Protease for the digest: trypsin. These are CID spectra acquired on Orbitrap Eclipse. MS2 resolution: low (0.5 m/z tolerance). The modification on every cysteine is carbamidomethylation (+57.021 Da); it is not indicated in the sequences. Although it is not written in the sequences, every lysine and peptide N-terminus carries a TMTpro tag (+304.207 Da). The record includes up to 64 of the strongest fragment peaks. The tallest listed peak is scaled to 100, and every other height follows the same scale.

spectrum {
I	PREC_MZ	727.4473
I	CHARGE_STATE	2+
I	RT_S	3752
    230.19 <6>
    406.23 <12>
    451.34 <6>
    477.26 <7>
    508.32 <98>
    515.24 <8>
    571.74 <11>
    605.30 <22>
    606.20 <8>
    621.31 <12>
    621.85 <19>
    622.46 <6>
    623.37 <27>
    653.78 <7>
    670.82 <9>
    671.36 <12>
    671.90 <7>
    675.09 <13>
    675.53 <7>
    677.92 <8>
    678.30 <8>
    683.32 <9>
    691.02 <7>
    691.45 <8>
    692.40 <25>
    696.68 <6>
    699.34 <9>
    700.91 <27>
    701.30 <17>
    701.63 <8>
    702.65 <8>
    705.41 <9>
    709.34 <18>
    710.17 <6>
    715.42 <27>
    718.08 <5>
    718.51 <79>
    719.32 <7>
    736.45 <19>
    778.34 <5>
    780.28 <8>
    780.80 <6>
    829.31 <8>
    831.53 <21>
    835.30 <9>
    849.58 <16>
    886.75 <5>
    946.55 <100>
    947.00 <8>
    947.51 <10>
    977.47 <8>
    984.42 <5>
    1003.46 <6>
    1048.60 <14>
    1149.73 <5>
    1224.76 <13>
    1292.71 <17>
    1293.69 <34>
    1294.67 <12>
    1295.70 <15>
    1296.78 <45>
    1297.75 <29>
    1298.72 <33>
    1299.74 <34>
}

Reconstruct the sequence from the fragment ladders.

Converting the precursor at m/z 727.4473 (2+) to neutral mass gives 1452.880 Da.

y series | from C-terminus | start H2O + H+ (19.018):
y1 451.34: +432.32 = K(+304.21)
y2 508.32: +56.98 = G
y3 623.37: +115.05 = D
y4 736.45: +113.08 = L/I
y5 849.58: +113.13 = L/I
y6 977.47: +127.89 = Q
y7 1048.60: +71.13 = A
Going from the last y ion to the whole peptide (MH+): 405.29 = T with the terminal +304.21

b series, N-terminal end first, starting from the mass of a proton (1.007):
b1 406.23: +405.22 = T with the terminal +304.21
b2 477.26: +71.03 = A
b3 605.30: +128.04 = Q
b5 831.53: +226.23 = a gap (could be E + P, or L/I + L/I, in either order)
b6 946.55: +115.02 = D
b7 1003.46: +56.91 = G
From the final b ion to the full peptide (MH+, water subtracted): 432.42 = K(+304.21)

The peptide that matches is TAQILDGK, with a calculated mass of 1452.880 Da. The masses do not tell L from I, so that choice is not read from the ladders.

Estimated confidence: almost certain, 99%
Peak annotations:
  946.55 b_6
  508.32 y_2
  623.37 y_3
  605.30 b_3
  831.53 b_5
  736.45 y_4
  849.58 y_5
  1048.60 y_7
  406.23 b_1
  606.20 b_3 M+1
  977.47 y_6
  477.26 b_2
  451.34 y_1
  1003.46 b_7